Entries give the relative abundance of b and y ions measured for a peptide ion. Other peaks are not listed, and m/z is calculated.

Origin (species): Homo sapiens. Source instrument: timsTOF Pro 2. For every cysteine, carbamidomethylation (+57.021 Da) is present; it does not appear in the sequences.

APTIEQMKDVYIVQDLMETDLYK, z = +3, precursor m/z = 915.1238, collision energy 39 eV
<peaks>
270.145=13 b3
383.229=12 b4
423.260=2 y3
507.750=20 b9^2
512.271=5 b5
538.287=32 y4
557.284=28 b10^2
628.297=31 y10^2
638.816=52 b11^2
639.335=12 y5
640.330=31 b6
677.832=30 y11^2
695.358=33 b12^2
744.892=25 b13^2
768.377=18 y6
771.371=28 b7
808.921=15 b14^2
815.905=20 y13^2
865.440=13 y14^2
866.435=100 b15^2
899.418=11 y7
899.466=14 b8
922.953=28 y15^2
922.977=14 b16^2
988.497=15 b17^2
1012.502=13 y8
1014.492=11 b9
1053.018=19 b18^2
1103.542=26 b19^2
1113.561=16 b10
1116.550=11 y18^2
1127.529=28 y9
1161.056=26 b20^2
1181.071=16 y19^2
1217.598=14 b21^2
1237.613=13 y20^2
1255.588=13 y10
1276.624=4 b11
1288.137=17 y21^2
1336.664=5 y22^2
1354.656=16 y11
1389.708=7 b12
1467.740=20 y12
1488.777=7 b13
</peaks>

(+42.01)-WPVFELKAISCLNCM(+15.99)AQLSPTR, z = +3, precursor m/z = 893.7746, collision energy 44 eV
<peaks>
460.237=34 y8^2
460.251=31 y4
573.336=49 y5
597.274=42 y10^2
701.394=15 y6
880.929=28 b14^2
989.965=41 b16^2
989.997=32 y17^2
1053.994=50 b17^2
1054.518=100 y18^2
1110.536=16 b18^2
1213.662=14 b10
</peaks>

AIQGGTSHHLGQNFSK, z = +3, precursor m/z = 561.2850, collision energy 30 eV
<peaks>
234.145=50 y2
495.256=52 y4
530.270=91 b11^2
534.273=43 y9^2
577.789=81 y10^2
623.315=34 y5
628.313=48 y11^2
656.823=63 y12^2
680.336=40 y6
685.334=91 y13^2
749.363=100 y14^2
793.420=52 y7
930.479=17 y8
</peaks>

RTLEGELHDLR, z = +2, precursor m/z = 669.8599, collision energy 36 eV
<peaks>
288.203=100 y2
403.230=41 y3
500.283=6 b4
557.304=56 b5
653.373=51 y5
799.431=45 b7
968.480=53 y8
1051.517=77 b9
1164.601=36 b10
</peaks>

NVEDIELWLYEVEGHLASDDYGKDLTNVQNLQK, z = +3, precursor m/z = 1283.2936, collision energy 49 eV
<peaks>
458.188=86 b4
571.272=47 b5
586.817=8 y10^2
700.315=61 b6
760.907=100 y13^2
813.399=52 b7
818.420=54 y14^2
843.468=41 y7
999.478=19 b8
1011.511=69 y18^2
1112.562=38 b9
1173.072=49 y21^2
1368.659=49 y24^2
1425.201=55 y25^2
</peaks>

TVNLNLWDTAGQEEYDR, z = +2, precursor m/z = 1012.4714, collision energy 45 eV
<peaks>
290.146=18 y2
315.166=31 b3
428.250=23 b4
453.209=47 y3
542.293=25 b5
582.252=19 y4
655.377=36 b6
711.294=35 y5
839.353=43 y6
841.457=27 b7
896.374=100 y7
956.484=41 b8
967.412=18 y8
1057.531=14 b9
1068.459=23 y9
1128.568=15 b10
1183.486=13 y10
1313.648=25 b12
1369.566=19 y11
1482.650=23 y12
1596.693=14 y13
</peaks>

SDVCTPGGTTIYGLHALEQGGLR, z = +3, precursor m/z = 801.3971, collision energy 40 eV
<peaks>
302.135=20 b3
345.224=24 y3
402.246=21 y4
462.165=18 b4
530.305=15 y5
563.213=6 b5
575.820=30 y11^2
657.352=11 y12^2
659.347=26 y6
660.266=10 b6
717.287=7 b7
764.418=13 y14^2
772.431=21 y7
780.362=12 b15^2
814.941=10 y15^2
843.452=14 y16^2
843.468=25 y8
871.963=23 y17^2
872.422=15 b17^2
875.356=9 b9
920.489=100 y18^2
971.013=29 y19^2
980.527=23 y9
1051.028=19 y20^2
1093.611=10 y10
1150.633=22 y11
1252.551=10 b12
1309.573=13 b13
1313.696=23 y12
1426.780=5 y13
1527.828=5 y14
</peaks>

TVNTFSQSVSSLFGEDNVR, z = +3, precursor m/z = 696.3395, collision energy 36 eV
<peaks>
315.166=17 b3
388.230=18 y3
416.214=12 b4
418.698=12 y7^2
475.241=13 y8^2
503.257=11 y4
518.757=10 y9^2
562.273=6 y10^2
563.282=15 b5
632.300=23 y5
650.314=10 b6
689.321=86 y6
719.352=9 y13^2
778.373=12 b7
836.390=100 y7
836.402=24 y15^2
865.405=11 b8
949.474=9 y8
964.473=5 b9
1036.506=8 y9
1051.505=7 b10
1123.538=12 y10
1138.537=9 b11
1222.606=9 y11
1309.638=17 y12
1437.697=9 y13
</peaks>

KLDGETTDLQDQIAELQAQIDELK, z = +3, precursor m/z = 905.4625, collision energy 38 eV
<peaks>
504.266=48 y4
551.275=76 b10^2
608.788=75 b11^2
617.350=63 y5
672.818=80 b12^2
685.880=28 y12^2
745.409=54 y6
764.878=54 b14^2
807.423=40 y14^2
816.446=7 y7
829.399=64 b15^2
860.400=33 b8
885.941=56 b16^2
944.505=72 y8
973.484=73 b9
985.489=47 b18^2
985.508=50 y17^2
1036.031=58 y18^2
1049.519=100 b19^2
1057.589=39 y9
1101.542=33 b10
1163.574=78 b21^2
1186.631=50 y10
1216.569=42 b11
1257.668=23 y11
1284.637=7 b23^2
1457.712=38 b13
</peaks>